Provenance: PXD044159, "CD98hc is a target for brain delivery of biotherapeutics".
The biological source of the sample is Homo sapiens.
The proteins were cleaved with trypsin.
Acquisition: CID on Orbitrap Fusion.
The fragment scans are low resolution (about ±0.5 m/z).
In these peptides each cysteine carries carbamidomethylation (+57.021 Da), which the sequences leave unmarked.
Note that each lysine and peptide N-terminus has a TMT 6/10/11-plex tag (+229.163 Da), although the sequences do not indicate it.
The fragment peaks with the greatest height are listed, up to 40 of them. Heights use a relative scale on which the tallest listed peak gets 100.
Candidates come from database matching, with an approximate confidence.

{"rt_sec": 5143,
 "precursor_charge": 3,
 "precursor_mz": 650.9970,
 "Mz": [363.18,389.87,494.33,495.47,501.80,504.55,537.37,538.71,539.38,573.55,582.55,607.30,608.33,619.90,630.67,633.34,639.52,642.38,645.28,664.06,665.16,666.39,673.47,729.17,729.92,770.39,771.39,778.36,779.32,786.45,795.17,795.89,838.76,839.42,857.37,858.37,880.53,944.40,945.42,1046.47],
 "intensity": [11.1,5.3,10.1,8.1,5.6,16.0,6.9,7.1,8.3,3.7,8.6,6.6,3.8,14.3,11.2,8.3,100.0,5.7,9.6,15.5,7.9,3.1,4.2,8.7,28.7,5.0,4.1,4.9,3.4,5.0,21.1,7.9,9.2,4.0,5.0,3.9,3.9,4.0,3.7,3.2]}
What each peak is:
m/z 363.18: y(3)
m/z 494.33: y(4)
m/z 607.30: y(5)
m/z 770.39: y(6)
m/z 857.37: y(7)
m/z 944.40: y(8)
m/z 608.33: b(4)
m/z 778.36: b(6)
m/z 504.55: b(8)^2+
m/z 729.17: b(12)^2+
m/z 795.17: b(13)^2+
m/z 838.76: b(14)^2+
m/z 839.42: y(7)-18
m/z 582.55: b(10)-18^2+
m/z 664.06: b(11)-18^2+ or y(12)-17^2+
m/z 645.28: parent-18^3+
Candidate: SAYGGLQTSSYLMSTR (0.99)
Modified residues: only the fixed ones
Elemental formula: C81[13C]4H136N21[15N]O28S
Monoisotopic mass: 1949.9720 Da
Error: -1.4 ppm
Backbone bonds with an ion: 9 of 15
Protein: Neurofilament light polypeptide (NEFL, P07196)
Organism: Homo sapiens
Neutral mass: 1949.969 Da
Order not fixed by the main ion series: S1-G4, G5-L6, Q7-T8, T15-R16